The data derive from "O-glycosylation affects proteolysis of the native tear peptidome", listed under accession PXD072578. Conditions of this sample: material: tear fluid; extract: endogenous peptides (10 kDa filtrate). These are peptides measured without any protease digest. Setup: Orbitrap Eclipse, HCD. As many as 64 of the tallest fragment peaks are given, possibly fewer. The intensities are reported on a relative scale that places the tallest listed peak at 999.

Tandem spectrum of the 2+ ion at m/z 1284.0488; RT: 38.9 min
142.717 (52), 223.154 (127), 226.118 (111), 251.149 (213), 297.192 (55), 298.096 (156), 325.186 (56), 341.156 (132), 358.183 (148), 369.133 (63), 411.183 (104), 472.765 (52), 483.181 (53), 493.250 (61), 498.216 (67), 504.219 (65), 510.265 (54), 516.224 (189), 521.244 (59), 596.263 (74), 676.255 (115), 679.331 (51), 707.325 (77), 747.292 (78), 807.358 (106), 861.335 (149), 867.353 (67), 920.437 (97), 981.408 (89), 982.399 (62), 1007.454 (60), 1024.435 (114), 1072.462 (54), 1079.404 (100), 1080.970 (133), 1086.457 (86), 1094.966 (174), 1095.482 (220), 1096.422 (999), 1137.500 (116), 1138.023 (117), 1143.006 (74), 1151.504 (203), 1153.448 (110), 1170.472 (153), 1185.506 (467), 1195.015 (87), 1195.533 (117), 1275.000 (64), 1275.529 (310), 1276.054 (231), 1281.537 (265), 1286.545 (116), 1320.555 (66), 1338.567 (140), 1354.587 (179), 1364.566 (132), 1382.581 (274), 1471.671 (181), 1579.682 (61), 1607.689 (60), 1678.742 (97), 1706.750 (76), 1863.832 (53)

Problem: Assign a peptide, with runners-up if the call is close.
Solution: NSRYWC[+57.0215]NDGKTPGAVNAC[+57.0215]HLSC[+57.0215]
Certainty: 0.99
Competing matches: n/a

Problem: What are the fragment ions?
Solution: 1096.422 [b8]; 1185.506 [y11]; 1275.529 [parent-NH3(2+)]; 1382.581 [b11]; 1281.537 [b10]; 251.149 [HL internal]; 1151.504 [b20(2+)]; 516.224 [y4]; 1471.671 [y14]; 1354.587 [a11]; 1094.966 [b19(2+)]; 298.096 [C[+57.0215]H internal]; 861.335 [y7]; 358.183 [b3]; 1364.566 [b11-H2O]; 341.156 [b3-NH3]; 223.154 [HL-CO internal]; 1286.545 [y12]; 676.255 [y5]; 226.118 [PGA internal]; 1153.448 [b9]; 1079.404 [b8-NH3]; 981.408 [b7]; 1195.015 [b21(2+)]; 1086.457 [b19-NH3(2+)]; 747.292 [y6]; 707.325 [b5]; 1706.750 [b15]; 1143.006 [b20-NH3(2+)]; 867.353 [b6]; 498.216 [y4-H2O]; 504.219 [b4-NH3]; 369.133 [AC[+57.0215]H internal]; 493.250 [a4]; 1607.689 [b14]; 521.244 [b4]; 325.186 [PGAV internal]; 510.265 [PGAVNA internal]; 679.331 [a5]